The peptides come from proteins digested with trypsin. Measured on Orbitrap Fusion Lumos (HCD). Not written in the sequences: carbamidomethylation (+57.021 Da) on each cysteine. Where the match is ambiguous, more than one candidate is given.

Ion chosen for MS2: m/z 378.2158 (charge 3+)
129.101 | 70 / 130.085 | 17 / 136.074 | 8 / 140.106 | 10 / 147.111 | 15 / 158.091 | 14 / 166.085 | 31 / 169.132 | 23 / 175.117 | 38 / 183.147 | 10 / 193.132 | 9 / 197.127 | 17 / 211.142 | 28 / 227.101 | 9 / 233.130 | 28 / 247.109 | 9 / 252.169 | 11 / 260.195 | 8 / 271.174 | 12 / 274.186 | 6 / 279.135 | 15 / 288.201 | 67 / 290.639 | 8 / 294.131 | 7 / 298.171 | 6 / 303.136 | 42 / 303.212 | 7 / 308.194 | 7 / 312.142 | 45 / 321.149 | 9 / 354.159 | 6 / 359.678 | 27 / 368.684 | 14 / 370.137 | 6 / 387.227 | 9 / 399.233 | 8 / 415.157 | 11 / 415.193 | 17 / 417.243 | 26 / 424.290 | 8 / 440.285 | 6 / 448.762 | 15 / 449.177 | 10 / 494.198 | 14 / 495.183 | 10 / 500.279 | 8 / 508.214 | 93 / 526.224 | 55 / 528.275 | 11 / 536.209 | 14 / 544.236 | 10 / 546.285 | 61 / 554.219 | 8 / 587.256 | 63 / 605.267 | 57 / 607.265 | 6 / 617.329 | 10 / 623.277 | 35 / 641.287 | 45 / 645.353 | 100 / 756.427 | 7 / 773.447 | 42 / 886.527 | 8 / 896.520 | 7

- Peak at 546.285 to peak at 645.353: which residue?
  The step is 99.068; valine (V) has residue mass 99.068 and matches it.

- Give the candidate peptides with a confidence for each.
  VM[Oxidation]LKVEELR
Probability: 0.99

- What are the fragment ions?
  175.117 y1+ +R; 288.201 y2+ +L; 417.243 y3+ +E; 546.285 y4+ +E; 645.353 y5+ +V; 773.447 y6+ +K; 387.227 y6++; 886.527 y7+ +L; 247.109 b2+ +VM[Oxidation]; 158.091 y1-NH3+; 271.174 y2-NH3+; 399.233 y3-H2O+; 528.275 y4-H2O+; 756.427 y6-NH3+; 424.290 b4-CH4SO+

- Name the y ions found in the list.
  y1, y2, y3, y4, y5, y6 and y7.

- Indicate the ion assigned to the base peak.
  m/z: 645.353 | Ion: y5+ | Description: the last 5 residues (VEELR), charge 1+

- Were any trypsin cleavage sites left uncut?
  Missed cleavages: 1; C-terminal to K4.

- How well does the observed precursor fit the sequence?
  The expected m/z is 378.2180, making the error -5.8 ppm.